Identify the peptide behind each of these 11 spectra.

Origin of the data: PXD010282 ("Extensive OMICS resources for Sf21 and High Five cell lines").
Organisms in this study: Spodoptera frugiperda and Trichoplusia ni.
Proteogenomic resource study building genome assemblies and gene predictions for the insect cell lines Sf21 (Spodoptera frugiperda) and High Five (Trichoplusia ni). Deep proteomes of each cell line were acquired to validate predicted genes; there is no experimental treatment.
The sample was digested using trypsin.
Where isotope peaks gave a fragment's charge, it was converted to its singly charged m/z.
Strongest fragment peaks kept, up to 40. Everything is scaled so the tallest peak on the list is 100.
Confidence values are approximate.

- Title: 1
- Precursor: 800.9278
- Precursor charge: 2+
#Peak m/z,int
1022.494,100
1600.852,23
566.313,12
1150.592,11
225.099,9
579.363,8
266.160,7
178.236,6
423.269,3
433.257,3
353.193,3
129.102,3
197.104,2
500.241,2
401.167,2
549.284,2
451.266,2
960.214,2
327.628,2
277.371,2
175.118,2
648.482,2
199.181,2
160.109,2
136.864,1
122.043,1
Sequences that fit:
#1 LISHKPETEPFFR | 0.90
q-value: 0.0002; Species: Trichoplusia ni; Neutral mass: 1599.841 Da; Stretches of unproven order: L1-H4, P6-E9, P10-F12
Annotated peaks: y1 175.118 | int(SH-CO) 197.104 | a2 199.181 | int(SH) 225.099 | int(HK) 266.160 | int(SHK) 353.193 | a4 423.269 | b4-H2O 433.257 | b4 451.266 | y4-NH3 549.284 | y4 566.313 | b5 579.363 | y8 1022.494 | y9 1150.592 | precursor 1600.852

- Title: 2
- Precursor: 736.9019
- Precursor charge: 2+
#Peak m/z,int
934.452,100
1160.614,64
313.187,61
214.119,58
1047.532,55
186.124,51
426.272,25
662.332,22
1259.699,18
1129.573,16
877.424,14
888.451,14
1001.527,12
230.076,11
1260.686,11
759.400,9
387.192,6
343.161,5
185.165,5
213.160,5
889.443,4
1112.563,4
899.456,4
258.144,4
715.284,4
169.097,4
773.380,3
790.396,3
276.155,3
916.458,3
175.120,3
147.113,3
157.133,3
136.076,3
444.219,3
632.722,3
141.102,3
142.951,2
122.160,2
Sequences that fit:
#1 NVVLIGSQGSLEEK | 0.99
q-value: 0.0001; Neutral mass: 1471.789 Da; Stretches of unproven order: N1-V2, G9-E12
Annotated peaks: y1 147.113 | int(VL-CO) 185.165 | a2 186.124 | int(VL) 213.160 | b2 214.119 | y2-H2O 258.144 | y2 276.155 | b3 313.187 | y3-H2O 387.192 | b4 426.272 | y6 662.332 | y7-NH3 773.380 | y7 790.396 | y8 877.424 | y9 934.452 | y10 1047.532 | y11 1160.614 | y12 1259.699

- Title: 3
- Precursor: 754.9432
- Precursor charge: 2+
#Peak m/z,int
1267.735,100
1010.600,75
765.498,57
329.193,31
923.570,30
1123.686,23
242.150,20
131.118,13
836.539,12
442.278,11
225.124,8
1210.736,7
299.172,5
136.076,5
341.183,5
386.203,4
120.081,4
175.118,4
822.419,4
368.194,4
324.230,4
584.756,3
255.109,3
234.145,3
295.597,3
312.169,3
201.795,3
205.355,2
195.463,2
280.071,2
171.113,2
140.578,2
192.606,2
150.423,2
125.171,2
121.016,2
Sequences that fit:
#1 LQGSLSSAPLLLPGR | 0.99
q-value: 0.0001; Species: Trichoplusia ni; Neutral mass: 1507.872 Da; Stretches of unproven order: L1-Q2, P9-L11, P13-G14
Annotated peaks: y1 175.118 | b2-NH3 225.124 | b2 242.150 | b3 299.172 | y3-NH3 312.169 | int(PLL) 324.230 | y3 329.193 | b4-H2O 368.194 | b4 386.203 | y4 442.278 | y7 765.498 | y8 836.539 | y9 923.570 | y10 1010.600 | y11 1123.686 | y13 1267.735

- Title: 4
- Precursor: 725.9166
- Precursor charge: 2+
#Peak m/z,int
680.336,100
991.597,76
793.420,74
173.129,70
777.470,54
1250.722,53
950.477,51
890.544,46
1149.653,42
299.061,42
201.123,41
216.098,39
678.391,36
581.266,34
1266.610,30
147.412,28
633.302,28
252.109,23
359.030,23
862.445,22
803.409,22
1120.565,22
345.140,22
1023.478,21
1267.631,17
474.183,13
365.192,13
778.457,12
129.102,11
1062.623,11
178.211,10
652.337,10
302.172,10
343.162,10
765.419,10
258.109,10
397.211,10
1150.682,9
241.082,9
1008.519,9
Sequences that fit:
#1 TVTSATIVYQLVR | 0.99
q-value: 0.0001; Neutral mass: 1449.819 Da; Stretches of unproven order: T1-V2, Y9-R13
Annotated peaks: a2 173.129 | b2 201.123 | b3 302.172 | y5 678.391 | y6 777.470 | y7 890.544 | y8 991.597 | y9 1062.623 | y10 1149.653 | y11 1250.722

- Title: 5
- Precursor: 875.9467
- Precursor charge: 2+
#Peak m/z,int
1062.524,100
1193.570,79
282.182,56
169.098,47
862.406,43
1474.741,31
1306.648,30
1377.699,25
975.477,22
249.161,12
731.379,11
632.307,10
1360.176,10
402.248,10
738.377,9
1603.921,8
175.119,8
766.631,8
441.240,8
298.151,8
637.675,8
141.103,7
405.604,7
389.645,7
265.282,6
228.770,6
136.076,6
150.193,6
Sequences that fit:
#1 YLPALMSLMVDDQVR | 0.99
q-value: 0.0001; Neutral mass: 1749.879 Da; Stretches of unproven order: Y1-L2, Q13-V14
Annotated peaks: immonium Y 136.076 | int(PA-CO) 141.103 | int(PA) 169.098 | y1 175.119 | a2 249.161 | int(LPA) 282.182 | y3 402.248 | y5 632.307 | y6 731.379 | y7 862.406 | y8 975.477 | y9 1062.524 | y10 1193.570 | y11 1306.648 | y12 1377.699 | y13 1474.741

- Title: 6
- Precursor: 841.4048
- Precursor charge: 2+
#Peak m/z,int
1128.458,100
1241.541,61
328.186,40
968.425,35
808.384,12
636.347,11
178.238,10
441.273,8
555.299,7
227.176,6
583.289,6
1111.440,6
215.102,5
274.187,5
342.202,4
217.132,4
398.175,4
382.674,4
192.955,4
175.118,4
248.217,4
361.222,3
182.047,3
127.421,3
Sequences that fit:
#1 VDLLIC[+57.0215]C[+57.0215]GDFQSVR | 0.99
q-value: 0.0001; Species: Trichoplusia ni; Neutral mass: 1680.795 Da; Stretches of unproven order: V1-D2, G8-D9, F10-Q11
Annotated peaks: y1 175.118 | b2 215.102 | int(LL) 227.176 | y2 274.187 | b3 328.186 | int(DLL) 342.202 | y3 361.222 | b4 441.273 | y5 636.347 | y7 808.384 | y8 968.425 | y9-NH3 1111.440 | y9 1128.458 | y10 1241.541

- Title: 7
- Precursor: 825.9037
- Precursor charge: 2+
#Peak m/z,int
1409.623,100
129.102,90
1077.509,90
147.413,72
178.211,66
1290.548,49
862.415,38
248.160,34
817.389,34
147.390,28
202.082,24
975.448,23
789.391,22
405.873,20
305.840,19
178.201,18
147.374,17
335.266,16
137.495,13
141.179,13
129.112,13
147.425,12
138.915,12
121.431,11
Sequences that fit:
#1 KLSNMSQGEAEDLTK | 0.90
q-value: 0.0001; Species: Trichoplusia ni; Neutral mass: 1649.793 Da; Stretches of unproven order: K1-L2, S3-M5, S6-Q7, G8-E9, A10-D12, T14-K15
Annotated peaks: y1-H2O 129.102 | int(SN) 202.082 | y2 248.160 | b7 789.391 | precursor-NH3++ 817.389 | y8 862.415 | b9 975.448 | y10 1077.509 | b12 1290.548 | y13 1409.623

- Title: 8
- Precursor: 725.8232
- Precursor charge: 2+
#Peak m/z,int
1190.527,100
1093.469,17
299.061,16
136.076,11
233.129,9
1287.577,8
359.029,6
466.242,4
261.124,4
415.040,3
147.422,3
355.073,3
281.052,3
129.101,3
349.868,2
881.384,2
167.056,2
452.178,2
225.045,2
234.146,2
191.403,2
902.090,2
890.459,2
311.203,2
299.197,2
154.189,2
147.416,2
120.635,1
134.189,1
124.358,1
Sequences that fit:
#1 YPPPDNWDYQR | 0.99
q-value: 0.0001; Species: Trichoplusia ni; Neutral mass: 1449.632 Da; Stretches of unproven order: P4-D5, N6-D8, Y9-R11
Annotated peaks: immonium Y 136.076 | a2 233.129 | b2 261.124 | y3 466.242 | y6 881.384 | y8 1093.469 | y9 1190.527 | y10 1287.577

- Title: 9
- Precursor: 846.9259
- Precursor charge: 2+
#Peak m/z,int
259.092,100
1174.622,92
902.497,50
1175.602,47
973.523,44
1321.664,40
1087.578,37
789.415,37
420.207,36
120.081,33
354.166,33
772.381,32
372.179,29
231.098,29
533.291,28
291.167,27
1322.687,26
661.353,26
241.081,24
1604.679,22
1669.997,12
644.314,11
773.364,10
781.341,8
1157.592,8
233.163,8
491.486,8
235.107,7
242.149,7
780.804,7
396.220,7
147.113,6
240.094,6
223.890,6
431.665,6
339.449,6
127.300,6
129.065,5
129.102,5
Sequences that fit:
#1 EELFSNALQQLEGSK | 0.99
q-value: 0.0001; Species: Trichoplusia ni; Neutral mass: 1691.837 Da; Stretches of unproven order: G13-S14
Annotated peaks: immonium F 120.081 | y1-H2O 129.102 | y1 147.113 | a2 231.098 | int(FS) 235.107 | b2-H2O 241.081 | int(LQ) 242.149 | b2 259.092 | y3 291.167 | b3-H2O 354.166 | b3 372.179 | y4 420.207 | y5 533.291 | y6-NH3 644.314 | y6 661.353 | y7-NH3 772.381 | y7 789.415 | y8 902.497 | y9 973.523 | y10 1087.578 | y11-NH3 1157.592 | y11 1174.622 | y12 1321.664

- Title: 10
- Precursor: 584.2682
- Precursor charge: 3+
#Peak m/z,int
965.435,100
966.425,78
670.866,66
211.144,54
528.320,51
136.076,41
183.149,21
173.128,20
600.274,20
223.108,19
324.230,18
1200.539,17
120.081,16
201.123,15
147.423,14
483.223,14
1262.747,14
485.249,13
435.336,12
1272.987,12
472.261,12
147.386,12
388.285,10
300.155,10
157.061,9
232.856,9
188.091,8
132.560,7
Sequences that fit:
#1 ISSYTSFPMHDFYR | 0.90
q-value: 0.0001; Neutral mass: 1749.783 Da; Stretches of unproven order: I1-S2, S3-F7, P8-H10, F12-R14
Annotated peaks: immonium F 120.081 | immonium Y 136.076 | a2 173.128 | b2 201.123 | y7++ 483.223 | y3 485.249 | y4 600.274 | y7 965.435

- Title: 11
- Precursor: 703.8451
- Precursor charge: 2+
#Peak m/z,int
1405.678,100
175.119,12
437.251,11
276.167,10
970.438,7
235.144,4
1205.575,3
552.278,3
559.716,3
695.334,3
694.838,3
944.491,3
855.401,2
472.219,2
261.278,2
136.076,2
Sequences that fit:
#1 YVSPHRDDYVR | 0.90
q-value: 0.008; Neutral mass: 1405.676 Da; Stretches of unproven order: Y1-D7, Y9-V10
Annotated peaks: immonium Y 136.076 | y1 175.119 | a2 235.144 | y3 437.251 | y7-NH3++ 472.219 | y4 552.278 | precursor-H2O++ 694.838 | precursor-NH3++ 695.334 | b8 970.438